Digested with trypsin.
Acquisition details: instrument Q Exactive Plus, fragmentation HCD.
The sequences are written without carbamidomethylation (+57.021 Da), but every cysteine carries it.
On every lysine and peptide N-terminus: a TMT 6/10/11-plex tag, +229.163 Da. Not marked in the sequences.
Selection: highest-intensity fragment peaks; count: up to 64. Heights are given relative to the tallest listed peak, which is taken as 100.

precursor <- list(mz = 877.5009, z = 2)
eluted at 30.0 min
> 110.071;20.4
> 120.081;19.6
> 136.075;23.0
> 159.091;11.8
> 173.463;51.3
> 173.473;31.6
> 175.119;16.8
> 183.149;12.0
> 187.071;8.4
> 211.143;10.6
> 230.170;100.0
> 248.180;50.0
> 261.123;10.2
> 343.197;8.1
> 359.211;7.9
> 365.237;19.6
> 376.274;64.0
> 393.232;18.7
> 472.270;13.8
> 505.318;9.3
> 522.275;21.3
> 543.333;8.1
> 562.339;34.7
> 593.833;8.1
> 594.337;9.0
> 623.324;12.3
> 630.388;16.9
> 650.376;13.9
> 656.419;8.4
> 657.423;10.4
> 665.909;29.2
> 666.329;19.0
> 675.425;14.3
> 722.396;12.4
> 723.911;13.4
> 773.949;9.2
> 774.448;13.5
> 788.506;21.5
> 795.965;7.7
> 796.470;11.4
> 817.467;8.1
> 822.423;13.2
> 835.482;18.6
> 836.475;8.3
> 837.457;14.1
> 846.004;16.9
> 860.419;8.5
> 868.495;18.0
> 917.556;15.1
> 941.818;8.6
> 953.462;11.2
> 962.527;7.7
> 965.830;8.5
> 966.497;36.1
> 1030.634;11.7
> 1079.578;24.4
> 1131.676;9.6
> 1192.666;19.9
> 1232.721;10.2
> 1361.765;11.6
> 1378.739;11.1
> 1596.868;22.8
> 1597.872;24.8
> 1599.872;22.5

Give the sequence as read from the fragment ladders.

The precursor's neutral mass is 1752.987 Da, given m/z 877.5009 and charge 2+.

y fragments, read from the C-terminus, starting with one water and one proton (19.018):
y1 376.274: +357.256 = K(+229.16)
y2 505.318: +129.044 = E
y3 562.339: +57.021 = G
y4 675.425: +113.086 = L/I
y5 788.506: +113.081 = L/I
y6 917.556: +129.050 = E
y7 1030.634: +113.078 = L/I
y8 1131.676: +101.042 = T
y9 1232.721: +101.045 = T
y10 1361.765: +129.044 = E
Last y ion to MH+: 392.23 = Y with the terminal +229.16

From the N-terminus, the b series, with one proton (1.007) as its origin:
b1 393.232: +392.225 = Y with the terminal +229.16
b2 522.275: +129.043 = E
b3 623.324: +101.049 = T
b5 837.457: +214.133 = a gap that may be L/I + T (this step gives no order)
b6 966.497: +129.040 = E
b7 1079.578: +113.081 = L/I
b8 1192.666: +113.088 = L/I
b 1378.739: +186.073 = a gap that may be W, or A + D, or E + G (this step gives no order)
Difference between MH+ less water and the last b ion: 357.24 = K(+229.16)

The peptide that matches is YETTLELLGEK, with a calculated mass of 1752.992 Da. These steps cannot tell L from I.

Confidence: secure
Ions assigned:
136.075 → immonium Y
230.170 → whole tag
365.237 → a1
376.274 → y1
393.232 → b1
505.318 → y2
522.275 → b2
562.339 → y3
623.324 → b3
657.423 → y4-H2O
675.425 → y4
788.506 → y5
837.457 → b5
868.495 → p-H2O++
917.556 → y6
966.497 → b6
1030.634 → y7
1079.578 → b7
1131.676 → y8
1192.666 → b8
1232.721 → y9
1361.765 → y10
1378.739 → b10